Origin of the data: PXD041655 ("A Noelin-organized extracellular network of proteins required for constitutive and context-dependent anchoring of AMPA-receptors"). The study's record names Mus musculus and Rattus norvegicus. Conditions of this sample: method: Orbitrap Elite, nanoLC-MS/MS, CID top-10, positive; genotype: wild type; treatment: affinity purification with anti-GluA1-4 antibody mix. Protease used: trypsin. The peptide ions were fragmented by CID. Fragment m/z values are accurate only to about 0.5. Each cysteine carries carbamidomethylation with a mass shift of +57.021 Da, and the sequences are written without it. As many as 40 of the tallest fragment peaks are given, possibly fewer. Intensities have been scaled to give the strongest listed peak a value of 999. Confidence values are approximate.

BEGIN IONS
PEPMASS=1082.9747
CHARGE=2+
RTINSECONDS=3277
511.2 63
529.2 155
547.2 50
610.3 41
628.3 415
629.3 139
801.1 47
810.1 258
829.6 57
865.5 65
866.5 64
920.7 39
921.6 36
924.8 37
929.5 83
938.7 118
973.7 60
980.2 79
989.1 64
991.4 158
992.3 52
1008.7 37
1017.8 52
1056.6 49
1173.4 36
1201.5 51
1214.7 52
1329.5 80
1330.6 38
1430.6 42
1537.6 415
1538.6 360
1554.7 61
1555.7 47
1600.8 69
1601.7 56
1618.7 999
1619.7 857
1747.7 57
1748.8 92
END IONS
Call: SMQSIPCM[Oxidation]SHSSGMPLGATGL
Reliability: strong
Calculated monoisotopic mass: 2163.9421 Da
Explained intensity: 75%
Bonds covered: 5 of 20
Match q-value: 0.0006
Residues the ladder does not order: S1-I5, P6-M8, S9-M14, P15-L16, G17-A18, T19-L21
Peak annotations:
| m/z | ion |
|---|---|
| 529.2 | b5-H2O+ |
| 547.2 | b5+ |
| 610.3 | y7-H2O+ |
| 628.3 | y7+ |
| 629.3 | y7+ 13C |
| 810.1 | y16++ |
| 929.5 | b18-H2O++ |
| 938.7 | b18++ |
| 1214.7 | y13+ |
| 1537.6 | b14+ |
| 1538.6 | b14+ 13C |
| 1600.8 | y16-H2O+ |
| 1601.7 | y16-H2O+ 13C |
| 1618.7 | y16+ |
| 1619.7 | y16+ 13C |
| 1747.7 | b16+ |